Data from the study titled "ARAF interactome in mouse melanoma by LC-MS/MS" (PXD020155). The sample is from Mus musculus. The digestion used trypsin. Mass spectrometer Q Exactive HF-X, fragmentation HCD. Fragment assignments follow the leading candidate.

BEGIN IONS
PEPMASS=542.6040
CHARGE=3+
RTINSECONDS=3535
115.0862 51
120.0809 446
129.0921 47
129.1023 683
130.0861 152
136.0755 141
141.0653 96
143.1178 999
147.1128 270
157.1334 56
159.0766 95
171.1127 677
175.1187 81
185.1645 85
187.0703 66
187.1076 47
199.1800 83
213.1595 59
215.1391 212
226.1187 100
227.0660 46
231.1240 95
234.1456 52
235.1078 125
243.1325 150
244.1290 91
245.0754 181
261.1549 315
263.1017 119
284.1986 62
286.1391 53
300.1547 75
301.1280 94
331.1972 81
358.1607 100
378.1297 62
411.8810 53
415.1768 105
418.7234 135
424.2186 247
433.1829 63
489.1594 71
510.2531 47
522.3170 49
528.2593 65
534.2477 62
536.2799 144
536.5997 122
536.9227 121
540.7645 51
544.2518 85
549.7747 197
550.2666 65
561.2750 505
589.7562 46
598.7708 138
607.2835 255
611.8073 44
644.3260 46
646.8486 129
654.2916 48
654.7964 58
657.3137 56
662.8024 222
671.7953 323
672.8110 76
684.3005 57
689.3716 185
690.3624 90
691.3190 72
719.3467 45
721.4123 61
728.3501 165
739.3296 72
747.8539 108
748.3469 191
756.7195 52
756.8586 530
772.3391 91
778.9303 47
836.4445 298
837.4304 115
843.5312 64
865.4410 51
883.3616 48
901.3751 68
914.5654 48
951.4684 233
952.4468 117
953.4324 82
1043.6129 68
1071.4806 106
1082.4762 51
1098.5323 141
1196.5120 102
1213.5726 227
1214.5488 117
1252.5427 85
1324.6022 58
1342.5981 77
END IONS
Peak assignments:
y1	147.1128
y2	261.1549
y3	424.2186
y4	561.2750
y5	689.3716
y6	836.4445
y6²⁺	418.7234
y7	951.4684
y8	1098.5323
y8²⁺	549.7747
y9	1213.5726
y9²⁺	607.2835
y10	1342.5981
y10²⁺	671.7953
y11²⁺	728.3501
y12²⁺	756.8586
b2	171.1127
b3	284.1986
b5	528.2593
y1-H2O	129.1023
y1-NH3	130.0861
y2-NH3	244.1290
y4-NH3	544.2518
y8-H2O²⁺	540.7645
y9-NH3²⁺	598.7708
y10-H2O	1324.6022
y10-H2O²⁺	662.8024
y11-H2O²⁺	719.3467
y12-H2O²⁺	747.8539
y12-NH3²⁺	748.3469
b5-H2O	510.2531
b6-H2O	657.3137
b7-H2O	772.3391
a2	143.1178
prec-H2O³⁺	536.5997
prec-NH3³⁺	536.9227
internal-LE-CO	215.1391
internal-ED-H2O	227.0660
internal-DF-CO	235.1078
internal-LE	243.1325
internal-ED	245.0754
internal-DF	263.1017
internal-GLE	300.1547
internal-HY	301.1280
internal-LED	358.1607
internal-DFD	378.1297
imm. F	120.0809
imm. Y	136.0755
Assignment: LGLEDFDFKHYNK
P(correct): 99%
Chemical formula: C76H108N18O22
Calculated monoisotopic mass: 1624.7886 Da
Explained intensity: 72%
Residues the ladder does not order: none